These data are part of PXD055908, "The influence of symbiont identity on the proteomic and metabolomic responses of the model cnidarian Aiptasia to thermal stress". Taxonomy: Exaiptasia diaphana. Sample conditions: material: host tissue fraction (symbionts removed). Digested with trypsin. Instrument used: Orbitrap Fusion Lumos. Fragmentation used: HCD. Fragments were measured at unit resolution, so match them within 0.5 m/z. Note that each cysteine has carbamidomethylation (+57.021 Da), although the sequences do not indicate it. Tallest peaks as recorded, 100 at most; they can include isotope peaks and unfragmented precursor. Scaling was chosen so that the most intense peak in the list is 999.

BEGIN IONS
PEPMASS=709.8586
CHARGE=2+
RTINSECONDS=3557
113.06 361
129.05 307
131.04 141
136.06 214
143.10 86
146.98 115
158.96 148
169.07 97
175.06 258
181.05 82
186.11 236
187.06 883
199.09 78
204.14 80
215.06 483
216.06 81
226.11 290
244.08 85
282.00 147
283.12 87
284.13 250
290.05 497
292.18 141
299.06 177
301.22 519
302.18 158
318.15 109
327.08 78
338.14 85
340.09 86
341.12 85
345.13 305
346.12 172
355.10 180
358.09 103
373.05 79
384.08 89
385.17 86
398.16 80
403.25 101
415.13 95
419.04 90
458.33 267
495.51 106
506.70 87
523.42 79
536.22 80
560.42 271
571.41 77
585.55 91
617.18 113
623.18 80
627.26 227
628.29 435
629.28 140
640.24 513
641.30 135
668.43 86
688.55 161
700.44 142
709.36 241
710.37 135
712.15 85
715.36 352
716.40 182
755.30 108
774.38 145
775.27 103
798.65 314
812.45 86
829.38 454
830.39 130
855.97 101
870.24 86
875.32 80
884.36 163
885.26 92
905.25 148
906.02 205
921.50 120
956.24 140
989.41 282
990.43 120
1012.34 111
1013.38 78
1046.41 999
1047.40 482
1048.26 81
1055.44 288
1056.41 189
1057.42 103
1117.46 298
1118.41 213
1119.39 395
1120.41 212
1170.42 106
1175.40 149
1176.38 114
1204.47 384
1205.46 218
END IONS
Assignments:
175.06  y1 +R
345.13  y3 +GI
458.33  y4 +L
571.41  y5 +L
628.29  y6 +G
715.36  y7 +S
358.09  y7(2+)
829.38  y8 +N
415.13  y8(2+)
989.41  y9 +C
1046.41  y10 +G
1117.46  y11 +A
1204.47  y12 +S
215.06  b2 +DV
373.05  b4 +SA
327.08  y3-H2O
355.10  b4-H2O
187.06  a2
629.28  y6 13C
716.40  y7 13C
830.39  y8 13C
990.43  y9 13C
1047.40  y10 13C
1118.41  y11 13C
1205.46  y12 13C
Matches:
1) DVSAGCNSGLLGIR (prob. 99%)
Modified residues: only the fixed ones
Elemental formula: C57H99N19O21S
Mass error: +3.0 ppm
Matched intensity: 39%
Backbone bonds with an ion: 11 of 13
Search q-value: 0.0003
Protein match: ShKT domain-containing protein (A0A913XRE8)
Protein positions: 159-172
Measured neutral mass: 1417.703 Da